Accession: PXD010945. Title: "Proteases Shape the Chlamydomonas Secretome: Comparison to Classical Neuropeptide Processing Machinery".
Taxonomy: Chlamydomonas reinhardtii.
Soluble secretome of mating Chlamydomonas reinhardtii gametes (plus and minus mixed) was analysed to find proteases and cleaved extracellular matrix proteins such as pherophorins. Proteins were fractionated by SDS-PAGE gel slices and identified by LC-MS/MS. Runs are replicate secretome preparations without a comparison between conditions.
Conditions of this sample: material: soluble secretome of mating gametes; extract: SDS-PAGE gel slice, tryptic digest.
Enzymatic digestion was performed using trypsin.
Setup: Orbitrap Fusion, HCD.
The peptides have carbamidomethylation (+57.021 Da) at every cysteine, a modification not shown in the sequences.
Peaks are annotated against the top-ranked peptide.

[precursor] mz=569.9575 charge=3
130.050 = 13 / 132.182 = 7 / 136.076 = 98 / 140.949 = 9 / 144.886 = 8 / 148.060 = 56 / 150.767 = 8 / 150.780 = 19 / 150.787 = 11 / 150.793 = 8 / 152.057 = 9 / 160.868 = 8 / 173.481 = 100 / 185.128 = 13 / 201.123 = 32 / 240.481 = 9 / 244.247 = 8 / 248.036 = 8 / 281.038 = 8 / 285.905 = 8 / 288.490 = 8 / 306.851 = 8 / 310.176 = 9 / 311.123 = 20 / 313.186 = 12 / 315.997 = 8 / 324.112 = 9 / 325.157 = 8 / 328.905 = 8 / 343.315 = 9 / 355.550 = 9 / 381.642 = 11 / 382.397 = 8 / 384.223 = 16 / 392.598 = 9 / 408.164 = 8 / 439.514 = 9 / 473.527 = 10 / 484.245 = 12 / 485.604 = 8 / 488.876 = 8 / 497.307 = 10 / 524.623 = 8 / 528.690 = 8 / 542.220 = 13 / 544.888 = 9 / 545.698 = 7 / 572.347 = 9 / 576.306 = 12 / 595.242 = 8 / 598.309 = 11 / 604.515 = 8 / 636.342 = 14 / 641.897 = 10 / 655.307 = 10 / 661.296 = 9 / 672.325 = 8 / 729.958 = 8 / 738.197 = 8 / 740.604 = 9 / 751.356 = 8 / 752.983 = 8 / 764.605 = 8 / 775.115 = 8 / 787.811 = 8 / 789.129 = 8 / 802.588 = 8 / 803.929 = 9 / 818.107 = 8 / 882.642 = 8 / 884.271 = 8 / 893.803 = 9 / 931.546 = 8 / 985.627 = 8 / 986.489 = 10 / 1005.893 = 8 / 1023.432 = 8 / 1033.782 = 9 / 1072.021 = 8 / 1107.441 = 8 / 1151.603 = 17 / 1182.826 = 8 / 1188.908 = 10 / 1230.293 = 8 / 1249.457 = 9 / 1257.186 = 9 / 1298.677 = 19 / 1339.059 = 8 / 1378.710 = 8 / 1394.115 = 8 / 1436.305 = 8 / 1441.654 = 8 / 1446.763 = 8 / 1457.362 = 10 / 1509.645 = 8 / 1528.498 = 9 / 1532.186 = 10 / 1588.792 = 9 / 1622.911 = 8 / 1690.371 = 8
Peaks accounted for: immonium Y = 136.08 | y(1) = 148.06 | y(2) = 311.12 | b(12) = 1298.68 | b(11) = 1151.60 | b(4) = 384.22 | y(1)-H2O = 130.05 | b(2) = 185.13 | b(11)++ = 576.31 | b(3) = 313.19 | b(5) = 497.31
Leading candidate: LAQALLSSTHEFVYE
Probability correct: 99%
Other candidates: none close
PTMs: none
Chemical formula: C78H118N18O25
Cleavages seen: 8 of 14
Protein: Uncharacterized protein (CHLRE_07g347150v5, A0A2K3DL15)
Residues: 204-218
Organism: Chlamydomonas reinhardtii
Observed mass: 1706.851 Da
Order not fixed by the main ion series: L1-A2, L6-E11